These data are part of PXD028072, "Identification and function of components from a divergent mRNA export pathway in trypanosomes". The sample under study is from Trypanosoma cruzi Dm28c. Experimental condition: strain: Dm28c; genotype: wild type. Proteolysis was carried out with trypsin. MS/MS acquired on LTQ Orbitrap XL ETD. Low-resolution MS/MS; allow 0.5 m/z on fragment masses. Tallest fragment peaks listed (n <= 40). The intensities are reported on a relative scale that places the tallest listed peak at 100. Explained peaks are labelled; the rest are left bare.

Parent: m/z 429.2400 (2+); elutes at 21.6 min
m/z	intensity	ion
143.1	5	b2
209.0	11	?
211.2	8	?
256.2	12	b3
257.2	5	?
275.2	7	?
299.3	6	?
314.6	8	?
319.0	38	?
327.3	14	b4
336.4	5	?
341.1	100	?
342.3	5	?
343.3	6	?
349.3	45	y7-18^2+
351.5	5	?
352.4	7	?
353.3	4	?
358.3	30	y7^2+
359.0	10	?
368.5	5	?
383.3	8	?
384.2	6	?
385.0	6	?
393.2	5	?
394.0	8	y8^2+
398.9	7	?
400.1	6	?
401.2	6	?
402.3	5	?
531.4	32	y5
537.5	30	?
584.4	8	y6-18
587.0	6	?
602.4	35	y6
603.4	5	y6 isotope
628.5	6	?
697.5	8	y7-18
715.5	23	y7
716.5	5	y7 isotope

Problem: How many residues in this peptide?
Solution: Residue count: 9.

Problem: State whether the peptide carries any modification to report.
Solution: No, none.

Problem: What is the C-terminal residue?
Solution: Residue: lysine (K).

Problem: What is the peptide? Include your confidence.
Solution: AALATPEGK [99%]

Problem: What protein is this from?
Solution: Alanine aminotransferase (TCDM_05026, V5BJS7), residues 41 to 49.

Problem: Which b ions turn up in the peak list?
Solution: b2, b3 and b4.

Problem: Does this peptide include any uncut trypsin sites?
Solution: Count: 0.

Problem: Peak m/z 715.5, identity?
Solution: m/z 715.5 is due to y7, that is, the last 7 residues (LATPEGK), charge 1+.